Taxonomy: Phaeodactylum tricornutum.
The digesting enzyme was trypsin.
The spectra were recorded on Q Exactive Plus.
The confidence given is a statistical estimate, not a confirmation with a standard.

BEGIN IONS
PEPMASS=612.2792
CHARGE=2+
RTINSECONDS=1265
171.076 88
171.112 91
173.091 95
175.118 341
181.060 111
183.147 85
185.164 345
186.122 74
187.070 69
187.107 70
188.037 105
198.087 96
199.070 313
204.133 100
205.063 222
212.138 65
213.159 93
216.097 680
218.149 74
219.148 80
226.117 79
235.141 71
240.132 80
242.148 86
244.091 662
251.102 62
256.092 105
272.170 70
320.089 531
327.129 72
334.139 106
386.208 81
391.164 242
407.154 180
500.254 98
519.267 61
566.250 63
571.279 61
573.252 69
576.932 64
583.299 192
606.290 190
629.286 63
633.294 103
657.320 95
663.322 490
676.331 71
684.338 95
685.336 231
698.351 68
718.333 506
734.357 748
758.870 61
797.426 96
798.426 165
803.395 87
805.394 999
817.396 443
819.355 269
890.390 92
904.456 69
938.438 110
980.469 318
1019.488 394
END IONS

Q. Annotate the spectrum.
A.
175.118  y_1
198.087  internal-AGS-H2O
205.063  b_2
216.097  internal-AGS
242.148  internal-VAA
256.092  b_3-CH4SO
320.089  b_3
519.267  y_4
663.322  y_6
734.357  y_7
805.394  y_8
904.456  y_9
1019.488  y_10

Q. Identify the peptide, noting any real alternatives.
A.
1) GM(+15.99)DVAAGSAIC(+57.02)R [0.99]

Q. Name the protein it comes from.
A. Acyl-coenzyme A dehydrogenase (PHATRDRAFT_11014, B7FTR6), residues 409 to 420.